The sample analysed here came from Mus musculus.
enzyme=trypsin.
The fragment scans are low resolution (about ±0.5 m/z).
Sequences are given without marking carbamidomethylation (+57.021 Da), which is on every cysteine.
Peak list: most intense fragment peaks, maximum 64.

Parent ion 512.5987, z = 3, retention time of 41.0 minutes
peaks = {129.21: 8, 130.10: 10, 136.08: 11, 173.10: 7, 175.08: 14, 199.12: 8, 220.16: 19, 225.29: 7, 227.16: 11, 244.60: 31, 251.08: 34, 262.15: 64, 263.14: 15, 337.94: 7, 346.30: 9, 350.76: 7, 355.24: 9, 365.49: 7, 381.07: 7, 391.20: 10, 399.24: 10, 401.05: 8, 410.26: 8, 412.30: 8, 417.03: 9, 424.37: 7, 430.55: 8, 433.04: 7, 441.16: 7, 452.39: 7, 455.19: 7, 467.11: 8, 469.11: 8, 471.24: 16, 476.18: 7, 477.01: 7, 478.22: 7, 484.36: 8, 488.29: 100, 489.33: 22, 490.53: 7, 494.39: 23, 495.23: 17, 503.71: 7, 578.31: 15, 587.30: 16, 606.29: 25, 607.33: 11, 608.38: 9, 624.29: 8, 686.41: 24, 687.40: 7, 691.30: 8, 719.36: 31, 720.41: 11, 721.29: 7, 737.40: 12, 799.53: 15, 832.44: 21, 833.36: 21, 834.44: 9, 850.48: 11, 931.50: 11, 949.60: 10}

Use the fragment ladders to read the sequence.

Given a precursor m/z of 512.5987 and a charge of 3+, the neutral mass equals 1534.774 Da.

Reading the y ions from the C-terminus, with water plus a proton (19.018) as the start:
y1 175.08: +156.06 = R
y2 262.15: +87.07 = S
y3 391.20: +129.05 = E
y4 488.29: +97.09 = P
y5 587.30: +99.01 = V
y6 686.41: +99.11 = V
y7 799.53: +113.12 = L/I
Whole peptide (MH+) minus the last y ion: 736.25 = residues not identified by this step

b series, read from the N-terminus, beginning at a proton (1.007):
b 624.29: +623.28 = residues not identified by this step
b 737.40: +113.11 = L/I
b 850.48: +113.08 = L/I
b 949.60: +99.12 = V

What the steps support is [623.28]LLVVPESR; they leave the rest open. L stands for leucine or isoleucine, which have the same mass.

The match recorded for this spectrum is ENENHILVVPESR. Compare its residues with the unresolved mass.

ENENH accounts for the 623.28 gap (calc. 623.230).
Whole peptide: calculated 1534.774 Da, measured 1534.774.

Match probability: 99%
Ion assignments:
175.08 y1
262.15 y2
355.24 b3-H2O
391.20 y3
471.24 y4-NH3
488.29 y4
489.33 y4 M+1
587.30 y5
606.29 b5-H2O
607.33 b5-H2O M+1
624.29 b5
686.41 y6
687.40 y6 M+1
719.36 b6-H2O
720.41 b6-H2O M+1
737.40 b6
799.53 y7
832.44 b7-H2O
850.48 b7
931.50 b8-H2O
949.60 b8